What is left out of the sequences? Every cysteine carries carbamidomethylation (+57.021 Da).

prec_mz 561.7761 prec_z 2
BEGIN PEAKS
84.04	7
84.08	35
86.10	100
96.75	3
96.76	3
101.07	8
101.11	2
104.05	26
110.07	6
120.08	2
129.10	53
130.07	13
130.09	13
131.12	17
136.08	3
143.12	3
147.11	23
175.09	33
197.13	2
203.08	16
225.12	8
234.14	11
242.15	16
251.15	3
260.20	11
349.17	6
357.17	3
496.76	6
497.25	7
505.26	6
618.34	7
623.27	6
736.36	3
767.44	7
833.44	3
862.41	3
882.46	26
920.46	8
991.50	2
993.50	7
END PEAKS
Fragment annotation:
  147.11 y1+ +K
  234.14 y2+ +S
  349.17 y3+ +D
  505.26 y5+ +GV
  618.34 y6+ +L
  833.44 y8+ +SQ
  920.46 y9+ +S
  991.50 y10+ +A
  203.08 b2+ +MA
  129.10 y1-H2O+
  130.09 y1-NH3+
  175.09 a2+
  242.15 internal QL
  84.04 Imm-Q-NH3
  84.08 Imm-K-NH3
  86.10 Imm-L/I
  101.07 Imm-Q
  101.11 Imm-K
  104.05 Imm-M
Top hit: MASSQLGVDSK (almost certain)
Modifications: none; Theoretical neutral mass: 1121.5387 Da; Precursor error: -0.9 ppm; Intensity explained: 73%; Backbone bonds with an ion: 8 of 10; Precursor neutral mass: 1121.538 Da; Order not fixed by the main ion series: S4-Q5, G7-V8

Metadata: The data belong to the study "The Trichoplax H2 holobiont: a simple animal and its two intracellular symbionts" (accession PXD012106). This one is from Trichoplax sp. H2. Experimental condition: material: whole animals. The proteins were cleaved with trypsin. Which instrument and fragmentation? Q Exactive and HCD.